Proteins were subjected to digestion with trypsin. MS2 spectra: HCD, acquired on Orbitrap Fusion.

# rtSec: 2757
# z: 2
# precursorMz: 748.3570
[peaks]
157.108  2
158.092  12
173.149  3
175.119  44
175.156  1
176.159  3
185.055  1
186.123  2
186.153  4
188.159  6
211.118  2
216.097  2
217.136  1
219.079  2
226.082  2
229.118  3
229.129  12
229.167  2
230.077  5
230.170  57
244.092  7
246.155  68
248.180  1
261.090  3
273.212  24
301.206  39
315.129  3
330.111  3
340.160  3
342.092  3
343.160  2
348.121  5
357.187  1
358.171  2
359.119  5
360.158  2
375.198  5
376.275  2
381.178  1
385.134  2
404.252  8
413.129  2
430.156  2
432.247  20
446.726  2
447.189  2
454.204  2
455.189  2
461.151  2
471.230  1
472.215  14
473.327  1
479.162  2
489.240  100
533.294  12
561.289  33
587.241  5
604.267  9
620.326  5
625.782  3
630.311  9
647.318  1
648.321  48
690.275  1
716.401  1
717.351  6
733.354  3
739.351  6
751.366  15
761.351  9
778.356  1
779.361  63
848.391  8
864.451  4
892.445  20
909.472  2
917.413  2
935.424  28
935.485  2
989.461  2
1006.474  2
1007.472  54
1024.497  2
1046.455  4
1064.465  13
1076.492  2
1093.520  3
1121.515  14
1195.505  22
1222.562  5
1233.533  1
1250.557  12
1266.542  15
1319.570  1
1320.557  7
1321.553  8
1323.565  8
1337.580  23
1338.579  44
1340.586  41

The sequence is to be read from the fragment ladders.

Charge 2+ and m/z 748.3570 put the neutral mass of the precursor at 1494.699 Da.

Start at 19.018 (water plus a proton) and follow the y series from the C-terminus:
y1 175.119: +156.101 = R
y2 246.155: +71.036 = A
y3 375.198: +129.043 = E
y4 489.240: +114.042 = N
y5 604.267: +115.027 = D
y6 717.351: +113.084 = L/I
y7 848.391: +131.040 = M
y8 935.424: +87.033 = S
y9 1064.465: +129.041 = E
y10 1195.505: +131.040 = M
Final y -> MH+: 300.20 = A with the terminal +229.16

b ladder, starting at 1.007 for a proton, read from the N-terminus:
b1 301.206: +300.199 = A with the terminal +229.16
b2 432.247: +131.041 = M
b3 561.289: +129.042 = E
b4 648.321: +87.032 = S
b5 779.361: +131.040 = M
b6 892.445: +113.084 = L/I
b7 1007.472: +115.027 = D
b8 1121.515: +114.043 = N
b9 1250.557: +129.042 = E
Difference between MH+ less water and the last b ion: 227.14 = a gap (could be A + R, or L/I + N, or Q + V, in either order)

The peptide matched here is [TMT6plex]-AMESMIDNEAR; its mass is calculated as 1494.701 Da. Note that the steps do not separate L from I.

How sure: very strong
Assignments: {"y1": 175.119, "y2": 246.155, "y3": 375.198, "y4": 489.240, "y5": 604.267, "y6": 717.351, "y7": 848.391, "y8": 935.424, "y9": 1064.465, "y10": 1195.505, "b1": 301.206, "b2": 432.247, "b3": 561.289, "b4": 648.321, "b5": 779.361, "b6": 892.445, "b7": 1007.472, "b8": 1121.515, "b9": 1250.557, "y1-H2O": 157.108, "y1-NH3": 158.092, "y2-NH3": 229.129, "y3-H2O": 357.187, "y3-NH3": 358.171, "y4-H2O": 471.230, "y4-NH3": 472.215, "y5-NH3": 587.241, "y8-H2O": 917.413, "y9-H2O": 1046.455, "b4-H2O": 630.311, "b5-H2O": 761.351, "b7-H2O": 989.461, "b9-NH3": 1233.533, "a1": 273.212, "a2": 404.252, "a3": 533.294, "a4": 620.326, "a5": 751.366, "a6": 864.451, "a8": 1093.520, "a9": 1222.562, "precursor-H2O²⁺": 739.351, "int NE-CO": 216.097, "int SM": 219.079, "int NE-H2O": 226.082, "int ID": 229.118, "int DN": 230.077, "int NE": 244.092, "int ME": 261.090, "int NEA": 315.129, "int MES-H2O": 330.111, "int IDN": 343.160, "int MES": 348.121, "int DNE": 359.119, "int MID": 360.158, "int DNEA": 430.156, "int SMID": 447.189, "int MESM": 479.162, "tag ion": 230.170}